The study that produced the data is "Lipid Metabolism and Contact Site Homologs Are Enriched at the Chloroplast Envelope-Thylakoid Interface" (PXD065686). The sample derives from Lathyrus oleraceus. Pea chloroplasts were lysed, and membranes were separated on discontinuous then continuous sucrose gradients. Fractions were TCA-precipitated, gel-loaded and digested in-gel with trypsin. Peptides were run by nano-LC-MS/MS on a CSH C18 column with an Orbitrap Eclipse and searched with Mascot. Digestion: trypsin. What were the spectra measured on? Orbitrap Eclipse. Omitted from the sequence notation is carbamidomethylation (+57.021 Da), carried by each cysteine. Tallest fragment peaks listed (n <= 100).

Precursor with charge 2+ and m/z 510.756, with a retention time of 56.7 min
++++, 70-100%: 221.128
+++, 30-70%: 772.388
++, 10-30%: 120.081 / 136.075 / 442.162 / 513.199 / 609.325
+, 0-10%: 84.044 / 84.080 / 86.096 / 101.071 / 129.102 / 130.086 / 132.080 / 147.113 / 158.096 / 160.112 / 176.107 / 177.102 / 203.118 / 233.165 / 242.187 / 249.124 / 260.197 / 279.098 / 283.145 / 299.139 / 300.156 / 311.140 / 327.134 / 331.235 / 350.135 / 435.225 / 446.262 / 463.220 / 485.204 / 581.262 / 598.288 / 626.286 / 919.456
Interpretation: TFYYDALK
Confidence: near certain, 99%
PTMs: none
Monoisotopic mass: 1019.4964 Da
Share of listed intensity explained: 90%
Bonds covered: 7 of 7
Order taken from the database: none
Assigned peaks:
a2	221.128
y6	772.388
immonium F	120.081
y5	609.325
YYD internal	442.162
immonium Y	136.075
YYDA internal	513.199
y4	446.262
YDA internal	350.135
b2	249.124
y3	331.235
y1	147.113
y2	260.197
YY-CO internal	299.139
FY-CO internal	283.145
y1-H2O	129.102
y7	919.456
immonium L/I	86.096
YDAL internal	463.220
y1-NH3	130.086
YY internal	327.134
immonium K-NH3	84.080
YD internal	279.098
DAL internal	300.156
FY internal	311.140
y2-H2O	242.187